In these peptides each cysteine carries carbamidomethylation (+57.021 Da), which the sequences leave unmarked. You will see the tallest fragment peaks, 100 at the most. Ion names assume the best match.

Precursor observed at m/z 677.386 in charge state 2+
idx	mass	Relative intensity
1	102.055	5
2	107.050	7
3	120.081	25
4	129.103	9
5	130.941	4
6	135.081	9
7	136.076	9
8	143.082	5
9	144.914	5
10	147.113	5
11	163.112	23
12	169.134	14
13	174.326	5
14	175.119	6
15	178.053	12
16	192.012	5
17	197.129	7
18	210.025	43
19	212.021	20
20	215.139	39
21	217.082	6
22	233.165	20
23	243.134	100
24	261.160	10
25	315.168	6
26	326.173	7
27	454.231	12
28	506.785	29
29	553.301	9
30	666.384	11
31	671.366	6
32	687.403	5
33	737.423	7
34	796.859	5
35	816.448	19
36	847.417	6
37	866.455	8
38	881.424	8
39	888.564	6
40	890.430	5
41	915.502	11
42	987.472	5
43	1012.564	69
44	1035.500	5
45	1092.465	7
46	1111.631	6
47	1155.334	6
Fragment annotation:
m/z 147.113: y1 +K
m/z 687.403: y6
m/z 816.448: y7 +E
m/z 915.502: y8 +V
m/z 1012.564: y9 +P
m/z 506.785: y9²⁺
m/z 1111.631: y10 +V
m/z 243.134: b2 +IE
m/z 129.103: y1-H2O
m/z 215.139: a2
m/z 169.134: int VP-CO
m/z 197.129: int VP
m/z 326.173: int EVP
m/z 454.231: int PVEQ
m/z 553.301: int PVEQV
m/z 666.384: int PVEQVL
m/z 102.055: imm E
Interpretation: IEVPVEQVLAEK
Estimated probability: 99%
Competing matches: none close
Formula: C61H104N14O20 | Intensity explained: 55% | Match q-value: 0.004 | Residues whose order the peaks leave open: I1-E2, Q7-E11

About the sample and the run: Proteolytic enzyme: trypsin. Instrument used: Q Exactive. Fragmentation used: HCD.